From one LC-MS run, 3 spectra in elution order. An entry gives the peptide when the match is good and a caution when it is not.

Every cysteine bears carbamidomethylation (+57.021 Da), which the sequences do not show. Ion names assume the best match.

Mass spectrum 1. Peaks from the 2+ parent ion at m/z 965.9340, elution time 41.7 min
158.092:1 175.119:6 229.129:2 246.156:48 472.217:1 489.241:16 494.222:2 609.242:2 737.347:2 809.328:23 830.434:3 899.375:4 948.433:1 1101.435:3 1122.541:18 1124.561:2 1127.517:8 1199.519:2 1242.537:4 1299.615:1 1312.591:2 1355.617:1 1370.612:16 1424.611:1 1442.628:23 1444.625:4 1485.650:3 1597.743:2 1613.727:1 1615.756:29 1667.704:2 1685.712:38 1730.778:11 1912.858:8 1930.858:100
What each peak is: 158.092 = y1-NH3, 175.119 = y1, 229.129 = y2-NH3, 246.156 = y2, 472.217 = y4-NH3, 489.241 = y4, 809.328 = b8, 830.434 = y7, 1101.435 = b10, 1122.541 = y9, 1424.611 = b13-H2O, 1442.628 = b13, 1667.704 = b15-H2O, 1685.712 = b15, 1730.778 = y15, 1930.858 = parent
Top candidate: AEDGSVIDYELIDQDAR, carrying a sodium ion in place of a proton (+21.982 Da) at an undetermined site (40%)

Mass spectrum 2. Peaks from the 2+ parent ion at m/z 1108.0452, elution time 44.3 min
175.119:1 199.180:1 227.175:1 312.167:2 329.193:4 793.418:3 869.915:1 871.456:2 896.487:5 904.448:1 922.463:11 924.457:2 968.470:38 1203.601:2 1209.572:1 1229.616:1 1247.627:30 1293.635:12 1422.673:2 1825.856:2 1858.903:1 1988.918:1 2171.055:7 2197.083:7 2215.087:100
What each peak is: 175.119 = y1, 199.180 = a2, 227.175 = b2, 312.167 = y3-NH3, 329.193 = y3, 793.418 = y7, 869.915 = y16(2+), 904.448 = y8-H2O, 922.463 = y8, 968.470 = b9, 1229.616 = y11-H2O, 1247.627 = y11, 1293.635 = b12, 1422.673 = b13, 1825.856 = y17, 1988.918 = y18, 2215.087 = parent
Top candidate: IIYSPTVGDPIDEYTTVPGR with a sodium ion in place of a proton (+21.982 Da); the site is not settled (40%)

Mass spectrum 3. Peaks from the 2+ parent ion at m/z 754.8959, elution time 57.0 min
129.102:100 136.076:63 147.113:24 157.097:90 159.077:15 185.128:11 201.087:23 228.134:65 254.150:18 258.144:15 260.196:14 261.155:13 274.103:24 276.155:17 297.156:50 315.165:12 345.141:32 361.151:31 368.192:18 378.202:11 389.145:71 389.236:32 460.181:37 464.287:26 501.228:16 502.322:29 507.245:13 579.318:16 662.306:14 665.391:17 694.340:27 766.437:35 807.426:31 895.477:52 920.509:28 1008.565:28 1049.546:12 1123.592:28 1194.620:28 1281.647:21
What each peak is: 129.102 = a1, 136.076 = imm. Y, 147.113 = y1, 157.097 = b1, 159.077 = internal AS, 228.134 = b2, 258.144 = y2-H2O, 274.103 = internal SAD, 276.155 = y2, 297.156 = b3-H2O, 315.165 = b3, 345.141 = internal ASAD, 368.192 = b4-H2O, 378.202 = internal TYL, 389.236 = y3, 501.228 = b5, 502.322 = y4, 507.245 = internal IETY, 665.391 = y5, 766.437 = y6, 895.477 = y7, 1008.565 = y8, 1123.592 = y9, 1194.620 = y10, 1281.647 = y11
Top candidate: (+43.01)-LASADIETYLLEK (90%)
Error: +0.2 ppm | Backbone bonds with an ion: 12 of 12 | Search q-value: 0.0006

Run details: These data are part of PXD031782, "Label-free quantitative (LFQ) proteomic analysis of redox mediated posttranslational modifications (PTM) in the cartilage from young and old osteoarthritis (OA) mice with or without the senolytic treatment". Sample from Mus musculus. Recorded for this sample: strain: C57BL/6; material: knee joint cartilage; health: osteoarthritis (anterior cruciate ligament transection). The protease used was trypsin. MS used: Q Exactive HF.